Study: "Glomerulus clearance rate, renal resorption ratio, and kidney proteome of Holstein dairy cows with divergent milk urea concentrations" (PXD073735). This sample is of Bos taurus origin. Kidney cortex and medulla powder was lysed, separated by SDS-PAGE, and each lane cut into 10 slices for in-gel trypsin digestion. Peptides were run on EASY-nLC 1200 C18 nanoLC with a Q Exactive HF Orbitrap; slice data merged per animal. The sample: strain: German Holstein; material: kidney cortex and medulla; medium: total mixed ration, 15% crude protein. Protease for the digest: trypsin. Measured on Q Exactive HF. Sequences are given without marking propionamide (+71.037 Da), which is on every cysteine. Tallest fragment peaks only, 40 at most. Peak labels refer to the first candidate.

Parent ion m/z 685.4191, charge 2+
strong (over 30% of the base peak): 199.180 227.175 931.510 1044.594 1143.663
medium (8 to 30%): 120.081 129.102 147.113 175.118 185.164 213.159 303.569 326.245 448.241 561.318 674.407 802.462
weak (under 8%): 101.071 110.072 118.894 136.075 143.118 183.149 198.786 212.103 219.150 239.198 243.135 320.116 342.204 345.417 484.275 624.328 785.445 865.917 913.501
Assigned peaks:
147.11: y1 +K
448.24: y4 +DSV
561.32: y5 +L
674.41: y6 +L
802.46: y7 +Q
931.51: y8 +E
1044.59: y9 +L
1143.66: y10 +V
227.18: b2 +LL
326.25: b3 +V
129.10: y1-H2O
785.45: y7-NH3
913.50: y8-H2O
199.18: a2
185.16: int LV-CO
213.16: int LV
243.14: int LE
342.20: int VLE
484.28: int LEQL
101.07: imm Q
Proposed peptide: LLVLEQLLDSVK (prob. 99%)
Molecular formula: C63H112N14O19
Monoisotopic mass: 1368.8228 Da
Precursor mass error: +0.6 ppm
Bond coverage: 8 of 11
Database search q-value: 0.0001
From protein: HEAT repeat-containing protein 5A (HEATR5A, E1BGU0)
Measured neutral mass: 1368.824 Da